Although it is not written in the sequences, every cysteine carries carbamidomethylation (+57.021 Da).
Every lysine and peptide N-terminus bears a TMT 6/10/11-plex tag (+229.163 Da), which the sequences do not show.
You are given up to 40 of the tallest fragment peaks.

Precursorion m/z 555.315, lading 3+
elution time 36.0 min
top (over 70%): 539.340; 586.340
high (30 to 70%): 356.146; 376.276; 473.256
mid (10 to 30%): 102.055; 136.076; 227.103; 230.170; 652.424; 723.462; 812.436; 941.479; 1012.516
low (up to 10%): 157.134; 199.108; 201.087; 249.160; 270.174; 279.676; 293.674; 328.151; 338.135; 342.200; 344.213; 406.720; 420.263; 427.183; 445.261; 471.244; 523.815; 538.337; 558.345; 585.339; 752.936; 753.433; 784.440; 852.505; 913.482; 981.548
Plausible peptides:
1) NEIPEEALYK: almost certain
Formula: C70[13C]8H124N14[15N]2O23
Explained intensity: 92%
Protein's organism: Mus musculus
Residues the ladder does not order: none
Assigned peaks: imm. E at 102.055 | imm. Y at 136.076 | int. PE-28 at 199.108 | int. EA at 201.087 | int. PE at 227.103 | intact tag at 230.170 | y2^2 at 270.174 | int. PEE-18 at 338.135 | b1 at 344.213 | int. PEE at 356.146 | y1 at 376.276 | int. PEEA at 427.183 | a2 at 445.261 | b2 at 473.256 | y2 at 539.340 | a3 at 558.345 | b3 at 586.340 | y3 at 652.424 | y4 at 723.462 | a5 at 784.440 | b5 at 812.436 | y5 at 852.505 | a6 at 913.482 | b6 at 941.479 | y6 at 981.548 | b7 at 1012.516

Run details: The material is from Mus musculus. The sample: material: brain; tmt mix: wobbler and wild type; fraction: 5. Enzymatic digestion was performed using trypsin. Data were collected on Q Exactive.